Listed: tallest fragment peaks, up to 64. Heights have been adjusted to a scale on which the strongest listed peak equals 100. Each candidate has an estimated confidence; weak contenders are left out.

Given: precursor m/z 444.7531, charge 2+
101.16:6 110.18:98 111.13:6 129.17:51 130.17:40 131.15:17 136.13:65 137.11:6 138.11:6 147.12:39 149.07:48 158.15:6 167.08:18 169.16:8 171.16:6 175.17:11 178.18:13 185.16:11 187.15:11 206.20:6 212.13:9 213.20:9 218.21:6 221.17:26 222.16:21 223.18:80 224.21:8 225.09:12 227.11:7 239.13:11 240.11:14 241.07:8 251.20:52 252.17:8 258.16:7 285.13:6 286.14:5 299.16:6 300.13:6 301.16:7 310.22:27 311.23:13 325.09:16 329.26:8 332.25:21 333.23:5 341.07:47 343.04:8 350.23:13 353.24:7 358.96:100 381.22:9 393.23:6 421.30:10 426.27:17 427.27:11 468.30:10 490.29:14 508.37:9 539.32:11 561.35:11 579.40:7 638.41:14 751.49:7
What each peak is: 147.12 y(1), 310.22 y(2), 381.22 y(3), 468.30 y(4), 539.32 y(5), 638.41 y(6), 751.49 y(7), 251.20 b(2), 350.23 b(3), 421.30 b(4), 508.37 b(5), 579.40 b(6), 129.17 y(1)-H2O, 332.25 b(3)-H2O, 490.29 b(5)-H2O, 561.35 b(6)-H2O, 223.18 a(2), 136.13 imm. Y
Sequence: HLVASAYK
Certainty: 99%
Chemical formula: C41H65N11O11
Monoisotopic mass: 887.4865 Da
Precursor error: +5.8 ppm
Intensity explained: 38%
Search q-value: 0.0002
Taxon: Trypanosoma brucei
Order not fixed by the main ion series: none

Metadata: Sample: Trypanosoma brucei. Sample details: strain: procyclic form 29-13; material: mitochondrial extract; extract: streptavidin pulldown of biotinylated proteins; genotype: RESC8-TurboID, RESC14 RNAi. Cleaved with trypsin. Fragment spectra were generated by HCD and measured on Orbitrap Fusion Lumos. Expect fragment mass errors of up to 0.5 m/z.